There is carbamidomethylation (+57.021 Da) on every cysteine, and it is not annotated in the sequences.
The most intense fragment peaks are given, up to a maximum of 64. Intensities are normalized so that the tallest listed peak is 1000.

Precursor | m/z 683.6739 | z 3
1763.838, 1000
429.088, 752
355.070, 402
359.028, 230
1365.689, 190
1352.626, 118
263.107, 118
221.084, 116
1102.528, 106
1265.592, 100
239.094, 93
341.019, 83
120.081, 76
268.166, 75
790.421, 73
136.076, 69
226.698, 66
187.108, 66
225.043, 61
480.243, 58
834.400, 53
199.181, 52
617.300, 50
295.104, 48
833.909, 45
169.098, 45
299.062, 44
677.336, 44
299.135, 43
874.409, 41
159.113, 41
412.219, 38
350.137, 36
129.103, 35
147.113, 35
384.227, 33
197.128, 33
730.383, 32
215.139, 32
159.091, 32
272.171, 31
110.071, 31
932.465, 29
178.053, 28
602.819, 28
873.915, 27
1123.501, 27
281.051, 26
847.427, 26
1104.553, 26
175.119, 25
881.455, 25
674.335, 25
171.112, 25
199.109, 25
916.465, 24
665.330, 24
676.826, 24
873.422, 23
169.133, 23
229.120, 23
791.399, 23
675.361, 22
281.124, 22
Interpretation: VSVPSNLSYGEWLHGFEK
Reliability: 99%
Monoisotopic mass: 2048.0003 Da | Mass error: -0.2 ppm | Backbone bonds with an ion: 11 of 17 | Source protein: Kinectin (KTN1, Q86UP2) | Residues: 1083-1100 | Protein's organism: Homo sapiens | Observed mass: 2048.000 Da | Residues the ladder does not order: V1-S2, S5-L7, G10-E11, G15-E17
Labelled peaks: y(1) (147.113) | y(4) (480.243) | y(5) (617.300) | y(6) (730.383) | y(7) (916.465) | y(9) (1102.528) | y(10) (1265.592) | y(11) (1352.626) | y(11)^2 (676.826) | y(14)^2 (833.909) | y(15) (1763.838) | b(2) (187.108) | y(1)-H2O (129.103) | y(15)-H2O^2 (873.422) | y(15)-NH3^2 (873.915) | b(2)-H2O (169.098) | b(3)-H2O (268.166) | a(2) (159.113) | int PSN-H2O (281.124) | int PSN (299.135) | int YGE (350.137) | int PSNL (412.219) | immonium H (110.071) | immonium F (120.081) | immonium Y (136.076) | immonium W (159.091) | y(15)-NH3^2 isotope (874.409)

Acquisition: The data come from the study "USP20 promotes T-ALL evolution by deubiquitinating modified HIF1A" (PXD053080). Species sampled: Homo sapiens. The sample: material: cell lysate immunoprecipitate; genotype: USP20-Flag overexpression; treatment: anti-Flag (USP20-Flag) pull-down. Protease for the digest: trypsin. The mass spectrometer was Orbitrap Exploris 480. Fragments with a clear isotope pattern were recalculated as singly charged ions.